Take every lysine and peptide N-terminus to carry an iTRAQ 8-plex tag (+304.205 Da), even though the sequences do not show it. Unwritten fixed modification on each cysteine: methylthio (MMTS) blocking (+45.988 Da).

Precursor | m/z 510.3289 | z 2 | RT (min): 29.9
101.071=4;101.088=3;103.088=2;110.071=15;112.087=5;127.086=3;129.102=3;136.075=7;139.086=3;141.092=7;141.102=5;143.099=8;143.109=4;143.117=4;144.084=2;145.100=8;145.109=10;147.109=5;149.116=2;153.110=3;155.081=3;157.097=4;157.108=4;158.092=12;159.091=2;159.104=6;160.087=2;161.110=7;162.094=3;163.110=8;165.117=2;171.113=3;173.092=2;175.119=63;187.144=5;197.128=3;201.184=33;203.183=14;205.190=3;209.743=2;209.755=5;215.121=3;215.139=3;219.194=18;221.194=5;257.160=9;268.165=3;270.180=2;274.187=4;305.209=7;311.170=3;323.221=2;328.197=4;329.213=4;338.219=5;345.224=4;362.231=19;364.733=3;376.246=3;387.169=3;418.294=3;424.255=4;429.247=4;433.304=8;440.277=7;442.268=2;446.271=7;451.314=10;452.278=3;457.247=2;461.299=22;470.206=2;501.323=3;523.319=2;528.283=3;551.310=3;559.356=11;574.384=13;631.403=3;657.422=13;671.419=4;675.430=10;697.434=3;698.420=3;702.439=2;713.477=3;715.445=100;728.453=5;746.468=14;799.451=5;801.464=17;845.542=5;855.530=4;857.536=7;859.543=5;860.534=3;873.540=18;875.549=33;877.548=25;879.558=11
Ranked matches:
#1 GVLTAVR (confidence 0.99)
PTMs: only the fixed ones
Error: -0.9 ppm
Explained intensity: 30%
Neutral mass: 1018.643 Da
Residues the ladder does not order: none
Fragment annotation: imm R-NH3 = 112.087, y1-H2O = 157.108, y1-NH3 = 158.092, y1 = 175.119, y2-NH3 = 257.160, y2 = 274.187, y3-NH3 = 328.197, y3 = 345.224, b1 = 362.231, y4-NH3 = 429.247, a2 = 433.304, y4 = 446.271, b2 = 461.299, parent-H2O++ = 501.323, y5 = 559.356, b3 = 574.384, b4-H2O = 657.422, b4 = 675.430, b5-H2O = 728.453, b5 = 746.468, b6 = 845.542

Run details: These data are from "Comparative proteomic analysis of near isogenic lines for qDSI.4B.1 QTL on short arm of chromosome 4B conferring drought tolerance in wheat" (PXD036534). Sample organism: Triticum aestivum. Recorded for this sample: strain: near-isogenic line pair qDSI.4B.1-8; material: flag leaf; time: 7 days after anthesis; fraction: 8. Digestion protease: trypsin. The experiment used Q Exactive HF as its mass spectrometer.